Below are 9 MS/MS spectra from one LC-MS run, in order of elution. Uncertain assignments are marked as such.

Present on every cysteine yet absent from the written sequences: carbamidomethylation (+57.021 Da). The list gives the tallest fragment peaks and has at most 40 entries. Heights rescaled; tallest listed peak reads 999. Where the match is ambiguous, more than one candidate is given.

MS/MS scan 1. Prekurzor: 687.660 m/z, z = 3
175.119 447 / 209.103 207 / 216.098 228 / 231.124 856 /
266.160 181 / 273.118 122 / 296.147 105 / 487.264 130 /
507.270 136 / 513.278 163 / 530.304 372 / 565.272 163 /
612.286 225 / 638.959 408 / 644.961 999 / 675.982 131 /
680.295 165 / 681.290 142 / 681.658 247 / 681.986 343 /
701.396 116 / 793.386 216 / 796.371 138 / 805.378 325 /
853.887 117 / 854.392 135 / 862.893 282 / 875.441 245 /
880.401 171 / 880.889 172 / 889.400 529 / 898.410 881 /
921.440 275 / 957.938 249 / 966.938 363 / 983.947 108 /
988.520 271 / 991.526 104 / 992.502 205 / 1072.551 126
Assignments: 175.119 (y1); 530.304 (y4); 612.286 (y10(2+)); 805.378 (y14(2+)); 862.893 (y15(2+)); 898.410 (y16(2+)); 966.938 (y17(2+)); 644.961 (y17(3+)); 266.160 (b2); 513.278 (y4-NH3); 853.887 (y15-H2O(2+)); 889.400 (y16-H2O(2+)); 957.938 (y17-H2O(2+)); 681.658 (prec-H2O(3+)); 681.986 (prec-NH3(3+)); 209.103 (int(HA)); 854.392 (y15-H2O(2+) iso1)
Match: KHADSVAELGEQIDNLQR and a calcium ion in place of two protons (+37.947 Da), position not fixed by the fragments - 0.40
Measured neutral mass: 2059.958 Da

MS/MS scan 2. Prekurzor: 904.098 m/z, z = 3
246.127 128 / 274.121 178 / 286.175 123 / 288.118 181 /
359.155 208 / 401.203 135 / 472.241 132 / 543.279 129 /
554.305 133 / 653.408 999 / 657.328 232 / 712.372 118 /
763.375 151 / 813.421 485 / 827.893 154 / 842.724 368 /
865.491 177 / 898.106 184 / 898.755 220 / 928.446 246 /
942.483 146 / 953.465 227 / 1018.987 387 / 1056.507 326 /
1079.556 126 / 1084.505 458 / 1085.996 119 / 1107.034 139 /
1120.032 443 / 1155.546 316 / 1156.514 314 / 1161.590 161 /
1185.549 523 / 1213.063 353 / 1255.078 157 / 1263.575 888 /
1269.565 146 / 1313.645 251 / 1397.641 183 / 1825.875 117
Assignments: 554.305 (y4); 712.372 (y6); 813.421 (y7); 928.446 (y8); 1056.507 (y9); 1185.549 (y10); 1313.645 (y11); 657.328 (y11(2+)); 953.465 (y16(2+)); 1018.987 (y17(2+)); 1084.505 (y18(2+)); 1120.032 (y19(2+)); 1155.546 (y20(2+)); 1213.063 (y21(2+)); 1263.575 (y22(2+)); 842.724 (y22(3+)); 286.175 (b3); 401.203 (b4); 472.241 (b5); 543.279 (b6); 1269.565 (b12); 1397.641 (b13); 763.375 (b14(2+)); 827.893 (b15(2+)); 1255.078 (y22-NH3(2+)); 898.106 (prec-H2O(3+)); 274.121 (int(AAM)); 288.118 (int(TDA)); 359.155 (int(TDAA))
Match: AITDAAMMAEELKKEQDTSAHLER, carrying a sodium ion in place of a proton (+21.982 Da) at an undetermined site - 0.90
Measured neutral mass: 2709.272 Da

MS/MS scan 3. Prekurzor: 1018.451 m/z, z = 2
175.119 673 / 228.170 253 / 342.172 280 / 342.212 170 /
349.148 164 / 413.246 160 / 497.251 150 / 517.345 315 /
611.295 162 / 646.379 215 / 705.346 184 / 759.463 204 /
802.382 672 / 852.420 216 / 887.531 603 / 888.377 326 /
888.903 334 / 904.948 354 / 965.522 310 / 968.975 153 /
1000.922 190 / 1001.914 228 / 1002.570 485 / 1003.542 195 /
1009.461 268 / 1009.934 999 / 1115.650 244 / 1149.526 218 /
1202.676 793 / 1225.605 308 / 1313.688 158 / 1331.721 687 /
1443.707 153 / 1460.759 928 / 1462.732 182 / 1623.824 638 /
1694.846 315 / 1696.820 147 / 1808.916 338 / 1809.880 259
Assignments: 175.119 (y1); 497.251 (y4); 611.295 (y5); 965.522 (y8); 1225.605 (y10); 1696.820 (y14); 1009.461 (prec-H2O(2+)); 1009.934 (prec-NH3(2+))
Match: MEGDLNEMEIQLNHANR plus a sodium ion in place of a proton (+21.982 Da), site not determined - 0.40
Measured neutral mass: 2034.887 Da

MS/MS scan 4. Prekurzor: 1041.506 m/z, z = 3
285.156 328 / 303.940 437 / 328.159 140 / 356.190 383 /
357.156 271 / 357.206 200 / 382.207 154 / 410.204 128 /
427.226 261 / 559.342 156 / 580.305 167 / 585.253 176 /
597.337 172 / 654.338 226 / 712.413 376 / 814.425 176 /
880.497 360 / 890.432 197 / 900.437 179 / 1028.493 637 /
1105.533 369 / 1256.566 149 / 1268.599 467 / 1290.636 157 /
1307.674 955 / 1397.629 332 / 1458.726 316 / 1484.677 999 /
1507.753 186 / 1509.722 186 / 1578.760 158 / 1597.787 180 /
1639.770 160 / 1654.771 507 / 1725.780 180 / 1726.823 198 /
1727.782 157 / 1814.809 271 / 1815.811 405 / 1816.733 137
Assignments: 712.413 (y6); 880.497 (y8); 1307.674 (y12); 654.338 (y12(2+)); 1507.753 (y14); 900.437 (b8); 1028.493 (b9); 1256.566 (b11); 1814.809 (b16); 1290.636 (y12-NH3); 328.159 (b6-NH3(2+)); 357.156 (int(QPM)); 597.337 (int(PAPALF)); 1815.811 (b16 iso1)
Match: MREAALNNQPMQVMAEPSNEPAPALFHK as its M+1 isotope - 0.60 / MREAALNNQPMQ[+0.9840]VMAEPSNEPAPALFHK - 0.30
The 1 Da shift has two readings: isotope or deamidation.
Species: Mus musculus | Measured neutral mass: 3121.496 Da (M+1 peak)

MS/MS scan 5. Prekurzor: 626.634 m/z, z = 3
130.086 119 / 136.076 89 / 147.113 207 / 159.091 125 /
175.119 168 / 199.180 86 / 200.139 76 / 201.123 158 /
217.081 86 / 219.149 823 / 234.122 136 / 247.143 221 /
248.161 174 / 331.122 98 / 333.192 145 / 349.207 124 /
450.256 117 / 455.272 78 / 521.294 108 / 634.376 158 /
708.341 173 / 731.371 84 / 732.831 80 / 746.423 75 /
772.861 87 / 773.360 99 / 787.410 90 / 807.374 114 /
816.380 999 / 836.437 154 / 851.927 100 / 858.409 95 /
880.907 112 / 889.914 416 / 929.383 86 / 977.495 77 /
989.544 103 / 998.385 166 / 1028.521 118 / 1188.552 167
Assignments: 147.113 (y1); 248.161 (y2); 349.207 (y3); 450.256 (y4); 521.294 (y5); 634.376 (y6); 858.409 (y8); 1028.521 (y10); 1188.552 (y11); 708.341 (y13(2+)); 772.861 (y14(2+)); 816.380 (y15(2+)); 889.914 (y16(2+)); 247.143 (b2); 130.086 (y1-NH3); 807.374 (y15-H2O(2+)); 880.907 (y16-H2O(2+)); 219.149 (a2); 201.123 (int(LS)); 217.081 (int(SE)); 331.122 (int(SEN)); 773.360 (y14(2+) iso1)
Match: VFSENLCGLSDLATTTK + a sodium ion in place of a proton (+21.982 Da) (site open) - 0.90
Species: Mus musculus | Measured neutral mass: 1876.880 Da

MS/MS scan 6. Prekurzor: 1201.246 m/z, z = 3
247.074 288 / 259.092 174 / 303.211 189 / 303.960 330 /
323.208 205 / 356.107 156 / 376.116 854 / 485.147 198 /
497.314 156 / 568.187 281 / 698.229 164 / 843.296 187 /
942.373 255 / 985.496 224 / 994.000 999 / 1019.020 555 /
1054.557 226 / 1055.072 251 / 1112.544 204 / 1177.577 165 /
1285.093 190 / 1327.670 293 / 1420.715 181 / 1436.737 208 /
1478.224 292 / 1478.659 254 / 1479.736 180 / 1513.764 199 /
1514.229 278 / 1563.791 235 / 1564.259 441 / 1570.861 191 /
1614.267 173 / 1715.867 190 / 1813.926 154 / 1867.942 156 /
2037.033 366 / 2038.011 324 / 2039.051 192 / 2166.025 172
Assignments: 303.211 (y2); 1436.737 (y13); 2037.033 (y18); 1019.020 (y18(2+)); 247.074 (b2); 376.116 (b3); 323.208 (int(PPK))
Match: MDEVTADSVTLSWEPPKYDGGSSINNYIVEKR as its M+1 isotope - 0.60
Measured neutral mass: 3600.716 Da (M+1 peak)

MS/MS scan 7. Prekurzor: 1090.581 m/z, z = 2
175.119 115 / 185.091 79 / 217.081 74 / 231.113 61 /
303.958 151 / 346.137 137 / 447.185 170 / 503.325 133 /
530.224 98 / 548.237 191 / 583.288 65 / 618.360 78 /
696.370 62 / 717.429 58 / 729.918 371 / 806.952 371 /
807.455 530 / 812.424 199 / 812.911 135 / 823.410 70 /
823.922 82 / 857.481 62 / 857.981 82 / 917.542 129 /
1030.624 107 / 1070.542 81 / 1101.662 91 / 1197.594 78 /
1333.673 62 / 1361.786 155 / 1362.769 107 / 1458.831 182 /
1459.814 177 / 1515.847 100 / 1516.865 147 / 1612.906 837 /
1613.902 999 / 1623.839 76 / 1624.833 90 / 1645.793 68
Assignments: 175.119 (y1); 503.325 (y4); 618.360 (y5); 717.429 (y6); 917.542 (y8); 1030.624 (y9); 1101.662 (y10); 1361.786 (y12); 1458.831 (y13); 729.918 (y13(2+)); 1515.847 (y14); 1612.906 (y15); 806.952 (y15(2+)); 857.481 (y16(2+)); 217.081 (b2); 346.137 (b3-H2O); 447.185 (b4-H2O); 548.237 (b5-H2O); 583.288 (int(PGPPYA)); 807.455 (y15(2+) iso1); 857.981 (y16(2+) iso1); 1613.902 (y15 iso1)
Match: DTFTTPGPPYALTVVDVTKR as its M+2 isotope - 0.99
Modified residues: none | Elemental formula: C99H156N24O31 | Calculated mass: 2177.1368 Da | Bonds covered: 13 of 19 | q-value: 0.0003 | Species: Mus musculus | Measured neutral mass: 2179.147 Da (M+2 peak)

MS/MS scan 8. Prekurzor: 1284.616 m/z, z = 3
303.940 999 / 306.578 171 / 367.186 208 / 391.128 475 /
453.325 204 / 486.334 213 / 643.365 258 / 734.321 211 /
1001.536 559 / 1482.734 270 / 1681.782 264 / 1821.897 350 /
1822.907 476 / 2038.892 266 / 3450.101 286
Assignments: 1482.734 (y12); 1822.907 (y15); 391.128 (b3)
Match: M[+15.9949]NEVGFYEPFMDEPNVIPN[+0.9840]KPYTEEELVEFVK as its M+1 isotope - 0.50 / M[+15.9949]NEVGFYEPFMDEPNVIPNKPYTEEELVEFVK as its M+2 isotope - 0.10
The 1 Da shift has two readings: isotope or deamidation.
Measured neutral mass: 3850.826 Da (M+1 peak)

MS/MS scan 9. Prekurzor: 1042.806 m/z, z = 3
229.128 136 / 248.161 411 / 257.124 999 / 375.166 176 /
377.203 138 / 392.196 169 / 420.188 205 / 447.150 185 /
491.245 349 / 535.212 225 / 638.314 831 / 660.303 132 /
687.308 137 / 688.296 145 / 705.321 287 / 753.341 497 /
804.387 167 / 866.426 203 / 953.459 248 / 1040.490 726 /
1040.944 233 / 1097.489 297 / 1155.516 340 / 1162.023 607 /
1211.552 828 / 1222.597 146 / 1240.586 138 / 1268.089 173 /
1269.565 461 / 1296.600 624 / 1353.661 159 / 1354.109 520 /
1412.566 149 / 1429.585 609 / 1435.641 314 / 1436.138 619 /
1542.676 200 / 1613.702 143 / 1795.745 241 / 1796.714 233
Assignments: -
Match: no peptide assigned
Measured neutral mass: 3125.396 Da

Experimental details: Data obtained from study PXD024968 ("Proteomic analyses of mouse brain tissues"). Biological source: Mus musculus. Digestion of the proteins employed trypsin. How were the spectra acquired? On Q Exactive HF, using HCD.